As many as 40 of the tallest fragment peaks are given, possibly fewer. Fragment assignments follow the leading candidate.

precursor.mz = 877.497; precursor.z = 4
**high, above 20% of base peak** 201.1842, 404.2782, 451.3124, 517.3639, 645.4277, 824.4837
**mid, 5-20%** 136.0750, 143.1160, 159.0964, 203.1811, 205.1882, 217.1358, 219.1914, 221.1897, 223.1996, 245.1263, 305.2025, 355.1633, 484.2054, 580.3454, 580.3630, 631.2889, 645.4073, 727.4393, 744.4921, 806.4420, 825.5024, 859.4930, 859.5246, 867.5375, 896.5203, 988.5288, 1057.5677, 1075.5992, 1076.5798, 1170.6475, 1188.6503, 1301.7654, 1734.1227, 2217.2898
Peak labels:
451.3124  y1 +K[iTRAQ8plex]
580.3630  y2 +E
727.4393  y3 +F
824.4837  y4 +P
404.2782  b1 +[iTRAQ8plex]-V
517.3639  b2 +L
645.4277  b3 +Q
744.4921  b4 +V
859.5246  b5 +D
1075.5992  b7 +ES
1301.7654  b9 +II
867.5375  b10++ +K[iTRAQ8plex]
2217.2898  b14
1057.5677  b7-H2O
1170.6475  b8-H2O
355.1633  int. PEQ
484.2054  int. PEQE
Rank 1: [iTRAQ8plex]-VLQVDESIIK[iTRAQ8plex]PEQEFFTAPFEK[iTRAQ8plex] (prob. 0.99)
Modifications: an iTRAQ 8-plex tag on the N-terminus, an iTRAQ 8-plex tag on K10 and an iTRAQ 8-plex tag on K22; Formula: C142[13C]21H256N35[15N]3O46; Share of listed intensity explained: 57%; Backbone bonds with an ion: 13 of 21; From protein: Anoctamin (ANO6, A0ABI8AKQ5); Protein's organism: Felis catus; Neutral mass: 3505.959 Da; Stretches of unproven order: E6-S7, P11-E14, F15-A18

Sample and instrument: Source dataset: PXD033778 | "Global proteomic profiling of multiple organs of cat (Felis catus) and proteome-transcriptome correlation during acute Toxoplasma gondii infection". The sample was sourced from Felis catus. Recorded for this sample: time: 7 days post-infection. Peptides were generated by digestion with trypsin. The instrument was TripleTOF 5600.